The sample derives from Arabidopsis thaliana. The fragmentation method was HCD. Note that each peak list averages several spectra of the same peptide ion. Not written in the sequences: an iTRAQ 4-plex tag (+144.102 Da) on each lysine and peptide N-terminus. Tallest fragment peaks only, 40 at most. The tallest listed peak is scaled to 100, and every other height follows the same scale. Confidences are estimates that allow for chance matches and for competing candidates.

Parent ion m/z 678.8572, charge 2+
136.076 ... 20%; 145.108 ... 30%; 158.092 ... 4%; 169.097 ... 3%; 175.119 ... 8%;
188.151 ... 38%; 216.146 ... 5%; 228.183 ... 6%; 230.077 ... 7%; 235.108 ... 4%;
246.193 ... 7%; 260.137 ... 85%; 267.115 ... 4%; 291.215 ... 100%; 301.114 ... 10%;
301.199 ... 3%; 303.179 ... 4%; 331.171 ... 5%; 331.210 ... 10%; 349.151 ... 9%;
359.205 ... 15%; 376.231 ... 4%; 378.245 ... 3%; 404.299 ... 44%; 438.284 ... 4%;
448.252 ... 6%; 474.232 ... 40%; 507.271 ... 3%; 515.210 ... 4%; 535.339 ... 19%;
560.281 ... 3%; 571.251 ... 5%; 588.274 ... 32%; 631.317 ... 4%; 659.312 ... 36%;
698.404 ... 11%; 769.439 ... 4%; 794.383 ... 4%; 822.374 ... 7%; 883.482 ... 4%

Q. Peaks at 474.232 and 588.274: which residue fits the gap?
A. The match is asparagine (N): gap 114.042, residue mass 114.043.

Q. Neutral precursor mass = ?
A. Result 1355.700 Da; calc: (m/z − 1.00728) × 2.

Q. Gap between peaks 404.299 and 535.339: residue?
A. The spacing comes out at 131.040. That corresponds to methionine (M), residue mass 131.040.

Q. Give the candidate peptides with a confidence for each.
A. DVDNAYMIK
Confidence: high

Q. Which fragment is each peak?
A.
mz,ion
136.076,imm(Y)
145.108,intact tag
230.077,internal-DN
235.108,internal-AY
260.137,b1
291.215,y1
301.114,internal-DNA
331.210,a2
349.151,internal-NAY
359.205,b2
404.299,y2
474.232,b3
535.339,y3
560.281,a4
571.251,b4-NH3
588.274,b4
631.317,a5
659.312,b5
698.404,y4
769.439,y5
794.383,a6
822.374,b6
883.482,y6

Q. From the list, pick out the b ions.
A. b1, b2, b3, b4, b5 and b6.

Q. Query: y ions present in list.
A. y1, y2, y3, y4, y5 and y6.

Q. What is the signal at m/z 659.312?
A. The peak at m/z 659.312 is assigned to b5, which represents the first 5 residues (DVDNA), charge 1+.